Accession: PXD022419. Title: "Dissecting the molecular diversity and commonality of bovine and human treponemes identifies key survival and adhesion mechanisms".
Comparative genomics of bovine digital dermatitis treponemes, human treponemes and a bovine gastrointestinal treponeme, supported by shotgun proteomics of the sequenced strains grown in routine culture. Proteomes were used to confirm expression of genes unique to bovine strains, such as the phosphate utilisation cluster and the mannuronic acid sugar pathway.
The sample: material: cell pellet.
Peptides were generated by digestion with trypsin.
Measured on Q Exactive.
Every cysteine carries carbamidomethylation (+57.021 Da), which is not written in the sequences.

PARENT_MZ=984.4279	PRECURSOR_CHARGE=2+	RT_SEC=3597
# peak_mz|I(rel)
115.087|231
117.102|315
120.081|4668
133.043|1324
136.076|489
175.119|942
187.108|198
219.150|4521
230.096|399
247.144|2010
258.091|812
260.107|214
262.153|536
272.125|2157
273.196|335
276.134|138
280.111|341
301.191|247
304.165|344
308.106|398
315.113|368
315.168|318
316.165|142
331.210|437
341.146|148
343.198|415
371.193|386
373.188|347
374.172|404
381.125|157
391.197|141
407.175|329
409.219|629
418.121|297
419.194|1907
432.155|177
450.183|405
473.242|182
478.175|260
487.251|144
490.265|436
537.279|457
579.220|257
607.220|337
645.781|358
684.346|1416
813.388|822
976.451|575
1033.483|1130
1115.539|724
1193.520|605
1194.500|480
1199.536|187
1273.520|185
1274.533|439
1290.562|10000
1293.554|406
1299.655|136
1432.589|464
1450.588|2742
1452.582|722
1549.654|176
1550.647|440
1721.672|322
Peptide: FVGDVCPCGYEFQFSR
Match confidence: high, 99%
Mods: only the fixed ones
Formula: C88H122N22O26S2
Mass error: +3.6 ppm
Share of listed intensity explained: 81%
Backbone bonds with an ion: 14 of 15
Precursor neutral mass: 1966.841 Da
Identified fragments: y1 +R = 175.119, y2 +S = 262.153, y3 +F = 409.219, y4 +Q = 537.279, y5 +F = 684.346, y6 +E = 813.388, y7 +Y = 976.451, y8 +G = 1033.483, y9 +C = 1193.520, y10 +P = 1290.562, y10(2+) = 645.781, y11 +C = 1450.588, y12 +V = 1549.654, b2 +FV = 247.144, b3 +G = 304.165, b4 +D = 419.194, y10-NH3 = 1273.520, y11-H2O = 1432.589, a2 = 219.150, a4 = 391.197, internal-CP-CO = 230.096, internal-CP = 258.091, internal-VC = 260.107, internal-VGD = 272.125, internal-FQ = 276.134, internal-PCG = 315.113, internal-VGDV = 371.193, internal-CGY = 381.125, internal-CPC = 418.121, internal-GDVC = 432.155, internal-PCGY = 478.175, internal-PCGYE = 607.220, F immonium = 120.081, C(cam) immonium = 133.043, Y immonium = 136.076